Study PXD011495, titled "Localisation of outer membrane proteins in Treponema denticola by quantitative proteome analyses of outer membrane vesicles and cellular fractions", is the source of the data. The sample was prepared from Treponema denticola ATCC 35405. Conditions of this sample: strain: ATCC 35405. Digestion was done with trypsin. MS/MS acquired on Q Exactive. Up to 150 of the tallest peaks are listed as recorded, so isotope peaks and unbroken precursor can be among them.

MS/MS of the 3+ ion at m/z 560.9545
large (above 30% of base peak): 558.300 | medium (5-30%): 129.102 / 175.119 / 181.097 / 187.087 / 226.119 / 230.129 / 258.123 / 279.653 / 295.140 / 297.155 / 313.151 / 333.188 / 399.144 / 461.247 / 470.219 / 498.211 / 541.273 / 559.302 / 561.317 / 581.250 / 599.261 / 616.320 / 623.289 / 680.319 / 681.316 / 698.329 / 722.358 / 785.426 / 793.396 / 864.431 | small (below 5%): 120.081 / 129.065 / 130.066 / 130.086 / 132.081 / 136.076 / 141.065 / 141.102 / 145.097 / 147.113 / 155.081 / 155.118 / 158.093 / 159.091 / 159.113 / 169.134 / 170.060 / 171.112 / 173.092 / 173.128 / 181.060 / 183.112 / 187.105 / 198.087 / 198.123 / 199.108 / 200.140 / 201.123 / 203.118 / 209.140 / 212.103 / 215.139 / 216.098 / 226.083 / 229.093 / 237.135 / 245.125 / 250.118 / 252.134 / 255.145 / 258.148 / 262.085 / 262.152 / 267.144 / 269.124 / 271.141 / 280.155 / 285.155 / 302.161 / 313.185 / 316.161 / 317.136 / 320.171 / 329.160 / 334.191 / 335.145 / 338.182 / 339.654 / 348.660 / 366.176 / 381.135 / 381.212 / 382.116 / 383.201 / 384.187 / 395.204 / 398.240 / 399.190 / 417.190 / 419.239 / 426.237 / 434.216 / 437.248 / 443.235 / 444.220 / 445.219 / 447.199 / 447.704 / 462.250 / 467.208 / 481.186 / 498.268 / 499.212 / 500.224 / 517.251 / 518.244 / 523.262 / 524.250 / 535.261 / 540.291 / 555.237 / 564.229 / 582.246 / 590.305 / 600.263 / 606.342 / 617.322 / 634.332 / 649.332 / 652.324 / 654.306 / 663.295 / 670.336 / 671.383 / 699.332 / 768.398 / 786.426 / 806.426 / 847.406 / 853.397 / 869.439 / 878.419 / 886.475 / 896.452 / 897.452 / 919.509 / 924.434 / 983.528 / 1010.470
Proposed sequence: NM(ox)HVTVPTNIPQASR (prob. 0.99)
Calculated mass: 1679.8413 Da
Precursor mass error: +0.2 ppm
Matched intensity: 67%
Cleavages seen: 13 of 14
Species: Treponema denticola
Precursor neutral mass: 1679.842 Da
Labelled peaks:
y1-NH3: 158.093
PT-CO internal: 171.112
VT-CO internal: 173.128
y1: 175.119
PT-H2O internal: 181.097
VT-H2O internal: 183.112
b2-CH4SO: 198.087
PQ-CO internal: 198.123
PT internal: 199.108
VT internal: 201.123
HV-CO internal: 209.140
TN internal: 216.098
PQ internal: 226.119
HV internal: 237.135
y2-NH3: 245.125
b2: 262.085
y2: 262.152
y5-NH3(2+): 271.141
y5(2+): 279.653
y5(2+) isotope: 280.155
PTN-H2O internal: 295.140
PQA internal: 297.155
PTN internal: 313.151
y3-NH3: 316.161
HVT-H2O internal: 320.171
y3: 333.188
y3 isotope: 334.191
b3-CH4SO: 335.145
HVT internal: 338.182
b3-H2O: 381.135
b3-NH3: 382.116
PQAS internal: 384.187
b3: 399.144
PTNI internal: 426.237
b4-CH4SO: 434.216
HVTV internal: 437.248
y4-H2O: 443.235
y4-NH3: 444.220
y4-NH3 isotope: 445.219
y4: 461.247
y4 isotope: 462.250
a4: 470.219
b4-NH3: 481.186
b4: 498.211
b4 isotope: 499.212
b5-CH4SO: 535.261
y5-H2O: 540.291
y5-NH3: 541.273
y5: 558.300
y5 isotope: 559.302
b5-H2O: 581.250
b5: 599.261
b5 isotope: 600.263
b6-CH4SO: 634.332
a6: 670.336
y6: 671.383
b6-H2O: 680.319
b6: 698.329
b6 isotope: 699.332
y7-NH3: 768.398
y7: 785.426
y7 isotope: 786.426
b8-H2O: 878.419
y8: 886.475
y9: 983.528
b9: 1010.470